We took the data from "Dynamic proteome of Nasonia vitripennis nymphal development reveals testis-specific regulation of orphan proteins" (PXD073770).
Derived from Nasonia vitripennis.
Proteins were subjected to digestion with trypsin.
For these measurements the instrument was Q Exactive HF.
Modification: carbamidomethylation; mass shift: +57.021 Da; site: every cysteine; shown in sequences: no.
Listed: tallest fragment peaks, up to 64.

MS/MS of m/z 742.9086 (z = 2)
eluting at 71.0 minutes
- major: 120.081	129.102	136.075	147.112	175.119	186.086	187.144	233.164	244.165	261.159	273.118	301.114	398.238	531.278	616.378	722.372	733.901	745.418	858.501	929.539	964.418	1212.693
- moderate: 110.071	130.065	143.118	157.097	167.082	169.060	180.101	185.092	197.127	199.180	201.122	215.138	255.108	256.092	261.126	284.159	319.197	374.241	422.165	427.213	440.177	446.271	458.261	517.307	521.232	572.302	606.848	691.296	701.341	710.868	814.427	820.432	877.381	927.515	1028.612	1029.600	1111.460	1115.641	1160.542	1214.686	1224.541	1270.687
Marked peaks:
929.539 → y9
1212.693 → y12
733.901 → precursor-H2O(2+)
858.501 → y8
186.086 → b2
175.119 → y1
745.418 → y7
273.118 → b3
616.378 → y6
1115.641 → y11
1028.612 → y10
606.848 → y12(2+)
256.092 → b3-NH3
284.159 → internal-PSV
517.307 → y5
169.060 → b2-NH3
255.108 → b3-H2O
446.271 → y4
440.177 → b5-NH3
Candidates: {"QGSPSVALEVASLAR": "secure, 99%"}
Error: +2.1 ppm
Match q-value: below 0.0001
Protein match: Pentatricopeptide repeat-containing protein 2, mitochondrial (100121091, A0A7M7LJG7)
Location: 241-255
Measured neutral mass: 1483.803 Da
Likely interfering peptide: LFLM[Oxidation]SWCPDTAK (2+, m/z 742.85): y1 147.112, b2 261.159, y3 319.197, b3 374.241, y5 531.278, y7 877.381, y8 964.418, y10 1224.541